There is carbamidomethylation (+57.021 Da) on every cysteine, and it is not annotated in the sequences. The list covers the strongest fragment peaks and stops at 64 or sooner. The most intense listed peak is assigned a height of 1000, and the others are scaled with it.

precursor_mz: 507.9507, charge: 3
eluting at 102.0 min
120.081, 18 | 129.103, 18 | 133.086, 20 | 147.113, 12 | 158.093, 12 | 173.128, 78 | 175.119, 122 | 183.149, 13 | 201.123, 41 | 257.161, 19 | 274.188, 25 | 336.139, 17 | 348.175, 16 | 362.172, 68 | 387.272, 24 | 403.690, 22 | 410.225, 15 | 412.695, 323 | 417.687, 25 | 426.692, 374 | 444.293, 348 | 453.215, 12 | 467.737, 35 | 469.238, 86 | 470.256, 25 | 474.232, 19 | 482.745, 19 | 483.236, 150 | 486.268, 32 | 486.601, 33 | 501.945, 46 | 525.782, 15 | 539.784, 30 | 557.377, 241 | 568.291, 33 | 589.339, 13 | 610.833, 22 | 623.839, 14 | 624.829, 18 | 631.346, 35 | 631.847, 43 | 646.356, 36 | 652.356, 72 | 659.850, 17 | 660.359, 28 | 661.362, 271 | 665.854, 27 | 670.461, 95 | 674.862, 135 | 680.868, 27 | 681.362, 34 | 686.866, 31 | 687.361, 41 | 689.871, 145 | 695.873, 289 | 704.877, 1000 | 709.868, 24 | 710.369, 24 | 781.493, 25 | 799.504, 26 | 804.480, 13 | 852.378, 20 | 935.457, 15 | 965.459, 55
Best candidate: ISGSILNELIGLVR with a calcium ion in place of two protons (+37.947 Da) (unlocalised) [0.90]
Protein: Cullin-associated NEDD8-dissociated protein 1 (CAND1, Q86VP6) | Position in protein: 730-743 | Protein's organism: Homo sapiens
Fragment assignments:
- y1-NH3, 158.093
- a2, 173.128
- y1, 175.119
- b2, 201.123
- y2-NH3, 257.161
- y2, 274.188
- y3, 387.272
- y7-H2O²⁺, 410.225
- y4, 444.293
- y8-NH3²⁺, 467.737
- y13³⁺, 470.256
- precursor-H2O³⁺, 501.945
- y5, 557.377
- y10²⁺, 589.339
- y12-H2O²⁺, 652.356
- y12²⁺, 661.362
- y6, 670.461
- y13-H2O²⁺, 695.873
- y13²⁺, 704.877
- b8, 852.378
- b9, 965.459

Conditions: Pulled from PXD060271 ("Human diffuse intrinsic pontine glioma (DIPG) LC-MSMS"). The sample analysed here came from Homo sapiens. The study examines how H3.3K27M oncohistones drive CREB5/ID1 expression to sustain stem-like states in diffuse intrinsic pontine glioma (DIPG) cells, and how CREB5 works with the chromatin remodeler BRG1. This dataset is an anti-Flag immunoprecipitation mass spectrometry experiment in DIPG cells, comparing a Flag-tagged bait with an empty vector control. The proteins had been digested by trypsin. Acquired on Q Exactive HF with HCD.